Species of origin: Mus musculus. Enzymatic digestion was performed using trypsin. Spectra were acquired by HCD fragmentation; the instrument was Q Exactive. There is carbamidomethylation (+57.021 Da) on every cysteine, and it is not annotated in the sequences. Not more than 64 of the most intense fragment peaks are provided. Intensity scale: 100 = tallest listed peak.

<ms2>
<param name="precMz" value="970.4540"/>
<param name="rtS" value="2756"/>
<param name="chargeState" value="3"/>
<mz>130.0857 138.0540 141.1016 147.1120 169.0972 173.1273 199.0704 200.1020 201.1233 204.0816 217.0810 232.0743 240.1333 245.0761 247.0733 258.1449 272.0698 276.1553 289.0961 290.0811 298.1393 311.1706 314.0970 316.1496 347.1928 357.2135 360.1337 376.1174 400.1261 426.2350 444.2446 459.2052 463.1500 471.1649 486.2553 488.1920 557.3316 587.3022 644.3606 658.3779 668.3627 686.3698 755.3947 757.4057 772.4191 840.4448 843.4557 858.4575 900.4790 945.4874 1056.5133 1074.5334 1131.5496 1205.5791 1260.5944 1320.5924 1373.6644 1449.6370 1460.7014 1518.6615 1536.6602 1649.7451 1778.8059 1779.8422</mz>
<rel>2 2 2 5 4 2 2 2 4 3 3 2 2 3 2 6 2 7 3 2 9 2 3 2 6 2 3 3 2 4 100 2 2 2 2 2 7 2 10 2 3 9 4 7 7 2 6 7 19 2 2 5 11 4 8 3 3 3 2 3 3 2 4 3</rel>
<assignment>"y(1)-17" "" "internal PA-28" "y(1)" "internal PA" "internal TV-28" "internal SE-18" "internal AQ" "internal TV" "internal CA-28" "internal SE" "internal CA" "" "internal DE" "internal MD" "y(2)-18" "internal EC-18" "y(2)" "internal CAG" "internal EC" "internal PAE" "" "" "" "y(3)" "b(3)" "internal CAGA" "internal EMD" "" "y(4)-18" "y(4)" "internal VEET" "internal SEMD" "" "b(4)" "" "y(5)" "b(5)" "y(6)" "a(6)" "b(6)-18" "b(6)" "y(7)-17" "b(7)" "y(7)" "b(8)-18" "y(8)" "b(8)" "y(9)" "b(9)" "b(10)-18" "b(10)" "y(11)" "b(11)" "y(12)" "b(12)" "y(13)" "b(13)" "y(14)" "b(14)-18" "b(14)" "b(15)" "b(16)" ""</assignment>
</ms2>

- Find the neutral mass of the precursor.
  2908.340 Da, the result of (m/z minus 1.00728) times 3.

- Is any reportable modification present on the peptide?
  No modifications to list.

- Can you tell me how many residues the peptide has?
  27 residues long.

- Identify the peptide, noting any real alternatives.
  KVEETVATSEMDESLECAGAQSLPAEK
Conf.: very high